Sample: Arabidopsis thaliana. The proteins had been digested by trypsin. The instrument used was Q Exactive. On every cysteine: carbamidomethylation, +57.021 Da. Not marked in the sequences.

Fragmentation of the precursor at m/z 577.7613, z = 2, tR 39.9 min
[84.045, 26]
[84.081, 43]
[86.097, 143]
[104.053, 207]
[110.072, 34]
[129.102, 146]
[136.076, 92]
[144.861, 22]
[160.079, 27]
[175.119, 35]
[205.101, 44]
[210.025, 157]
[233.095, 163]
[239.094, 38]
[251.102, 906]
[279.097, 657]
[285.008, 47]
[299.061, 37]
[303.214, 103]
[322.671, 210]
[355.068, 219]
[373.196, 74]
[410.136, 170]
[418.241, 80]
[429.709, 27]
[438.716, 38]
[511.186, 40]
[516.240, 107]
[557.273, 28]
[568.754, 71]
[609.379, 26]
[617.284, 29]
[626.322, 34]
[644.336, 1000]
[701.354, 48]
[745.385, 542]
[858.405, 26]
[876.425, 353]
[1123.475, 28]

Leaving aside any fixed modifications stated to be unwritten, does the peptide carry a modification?
No, nothing to report.

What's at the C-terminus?
Residue: lysine (K).

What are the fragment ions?
303.214 -> y2 +RK, 418.241 -> y3 +D, 644.336 -> y5 +PE, 322.671 -> y5^2+, 745.385 -> y6 +T, 373.196 -> y6^2+, 876.425 -> y7 +M, 438.716 -> y7^2+, 279.097 -> b2 +DY, 410.136 -> b3 +M, 511.186 -> b4 +T, 129.102 -> y1-18, 626.322 -> y5-18, 429.709 -> y7-18^2+, 251.102 -> a2, 568.754 -> parent-18^2+, 205.101 -> int(MT-28), 233.095 -> int(MT), 84.045 -> immonium E-18, 84.081 -> immonium K-17, 104.053 -> immonium M, 136.076 -> immonium Y

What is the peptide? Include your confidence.
DYMTPEDRK
Reliability: 0.99

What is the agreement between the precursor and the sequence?
The calculated value is m/z 577.7610, and the resulting error is +0.6 ppm.